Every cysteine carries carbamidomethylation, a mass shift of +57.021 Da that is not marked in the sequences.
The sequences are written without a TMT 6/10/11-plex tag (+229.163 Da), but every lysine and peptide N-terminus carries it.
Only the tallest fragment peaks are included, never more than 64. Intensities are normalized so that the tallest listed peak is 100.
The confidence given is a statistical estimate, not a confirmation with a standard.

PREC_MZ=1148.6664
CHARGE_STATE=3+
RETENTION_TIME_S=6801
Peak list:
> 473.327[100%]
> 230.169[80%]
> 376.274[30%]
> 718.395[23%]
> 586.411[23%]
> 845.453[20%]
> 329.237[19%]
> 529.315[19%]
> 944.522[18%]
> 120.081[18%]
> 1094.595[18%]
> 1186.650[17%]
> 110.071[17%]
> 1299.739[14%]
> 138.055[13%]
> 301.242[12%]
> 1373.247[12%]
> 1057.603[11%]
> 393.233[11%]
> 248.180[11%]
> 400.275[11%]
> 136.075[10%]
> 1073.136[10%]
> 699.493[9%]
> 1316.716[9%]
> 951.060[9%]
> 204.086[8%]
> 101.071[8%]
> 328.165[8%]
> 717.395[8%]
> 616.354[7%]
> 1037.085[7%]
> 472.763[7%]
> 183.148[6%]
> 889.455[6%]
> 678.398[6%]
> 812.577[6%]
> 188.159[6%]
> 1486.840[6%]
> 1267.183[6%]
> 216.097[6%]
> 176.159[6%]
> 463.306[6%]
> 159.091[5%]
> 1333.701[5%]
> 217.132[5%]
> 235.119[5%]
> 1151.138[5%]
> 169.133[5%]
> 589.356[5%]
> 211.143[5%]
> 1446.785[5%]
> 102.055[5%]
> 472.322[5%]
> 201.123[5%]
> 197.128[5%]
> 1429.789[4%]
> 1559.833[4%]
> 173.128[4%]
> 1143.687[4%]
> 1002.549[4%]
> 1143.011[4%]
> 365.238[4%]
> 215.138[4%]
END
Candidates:
* VAESTQVLELPFKGDDITMVLILPK (90%)
Modifications: only the fixed ones | Chemical formula: C150[13C]12H270N31[15N]3O44S | Mass error: -5.7 ppm | Matched intensity: 72% | Bonds covered: 20 of 24 | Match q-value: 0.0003 | Protein match: Antithrombin-III (SERPINC1, P41361) | Location: 296-320 | Organism: Bos taurus | Precursor neutral mass: 3442.977 Da
Peaks accounted for:
imm(Q)	101.071
imm(E)	102.055
imm(F)	120.081
internal LP-28	183.148
internal IT-18	197.128
internal LP	211.143
internal IT	215.138
tag ion	230.169
a1	301.242
b1	329.237
y1	376.274
b2	400.275
y2	473.327
b3	529.315
y3	586.411
b4	616.354
y4	699.493
b5	717.395
y5	812.577
b6	845.453
internal PFKGDD	889.455
b7	944.522
b13^2+	951.060
b15^2+	1037.085
b8	1057.603
y15^2+	1073.136
b16^2+	1094.595
b17^2+	1151.138
b9	1186.650
b19^2+	1267.183
b10	1299.739
b20^2+	1316.716
b21^2+	1373.247
b22^2+	1429.789

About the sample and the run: The material is from Bos taurus. Sample details: material: serum. Digestion of the proteins employed trypsin. Analysis was carried out on Q Exactive.